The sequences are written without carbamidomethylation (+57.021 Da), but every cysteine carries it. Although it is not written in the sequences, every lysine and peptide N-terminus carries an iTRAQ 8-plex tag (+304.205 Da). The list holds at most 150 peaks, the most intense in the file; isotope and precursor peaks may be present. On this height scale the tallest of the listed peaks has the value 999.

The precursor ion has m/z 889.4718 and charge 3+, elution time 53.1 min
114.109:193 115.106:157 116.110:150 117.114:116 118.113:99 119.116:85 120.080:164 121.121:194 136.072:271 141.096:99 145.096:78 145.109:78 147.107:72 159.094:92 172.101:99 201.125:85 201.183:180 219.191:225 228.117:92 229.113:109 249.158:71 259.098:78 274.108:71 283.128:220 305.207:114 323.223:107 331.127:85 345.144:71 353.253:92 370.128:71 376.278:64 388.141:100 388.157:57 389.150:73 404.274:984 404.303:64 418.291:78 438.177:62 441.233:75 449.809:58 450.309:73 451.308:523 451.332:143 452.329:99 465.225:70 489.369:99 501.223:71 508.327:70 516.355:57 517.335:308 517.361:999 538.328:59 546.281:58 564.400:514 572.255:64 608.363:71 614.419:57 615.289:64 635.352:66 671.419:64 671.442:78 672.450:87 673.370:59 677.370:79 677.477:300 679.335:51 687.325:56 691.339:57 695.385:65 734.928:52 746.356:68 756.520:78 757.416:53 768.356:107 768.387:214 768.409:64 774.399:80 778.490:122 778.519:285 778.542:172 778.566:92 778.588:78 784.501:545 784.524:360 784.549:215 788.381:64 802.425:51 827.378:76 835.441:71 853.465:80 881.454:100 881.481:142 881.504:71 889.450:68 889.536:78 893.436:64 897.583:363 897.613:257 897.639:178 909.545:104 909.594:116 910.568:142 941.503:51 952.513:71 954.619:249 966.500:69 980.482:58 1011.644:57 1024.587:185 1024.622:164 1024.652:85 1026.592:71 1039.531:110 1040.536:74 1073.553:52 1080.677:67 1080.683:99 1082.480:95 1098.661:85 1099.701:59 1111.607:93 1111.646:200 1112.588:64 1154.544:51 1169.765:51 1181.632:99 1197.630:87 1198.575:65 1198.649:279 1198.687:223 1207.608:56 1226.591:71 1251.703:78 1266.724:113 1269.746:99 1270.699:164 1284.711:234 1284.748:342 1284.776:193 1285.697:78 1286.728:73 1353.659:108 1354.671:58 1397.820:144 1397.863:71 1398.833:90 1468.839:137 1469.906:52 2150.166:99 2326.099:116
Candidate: VLPGLLGGSADLASSN[Ammonia-loss]MTLMK (confidence 65%) / none of these (confidence 35%)
Measured neutral mass: 2665.394 Da
Labelled peaks:
tag reporter: 114.109
tag reporter: 115.106
tag reporter: 116.110
tag reporter: 117.114
tag reporter: 118.113
tag reporter: 119.116
tag reporter: 121.121
int SAD: 274.108
int GSAD: 331.127
a1: 376.278
b1: 404.274
y1: 451.308
a2: 489.369
b2: 517.361
b3: 614.419
y9^2: 635.352
b4: 671.442
a5: 756.520
y4-H2O: 778.490
b5: 784.524
b6: 897.613
y5-H2O: 909.545
b7: 954.619
b8: 1011.644
y6: 1024.587
b9-H2O: 1080.683
b9: 1098.661
y7: 1111.607
b10: 1169.765
y8-NH3: 1181.632
y8: 1198.649
b11-H2O: 1266.724
b11: 1284.748
b12: 1397.820
b12 isotope: 1398.833
b13: 1468.839
y19: 2150.166

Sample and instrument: Sample from Arachis hypogaea. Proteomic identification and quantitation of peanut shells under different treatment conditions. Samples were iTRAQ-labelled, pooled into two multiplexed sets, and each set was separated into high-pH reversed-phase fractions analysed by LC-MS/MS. For digestion, trypsin was used. The instrument in this experiment was TripleTOF 5600.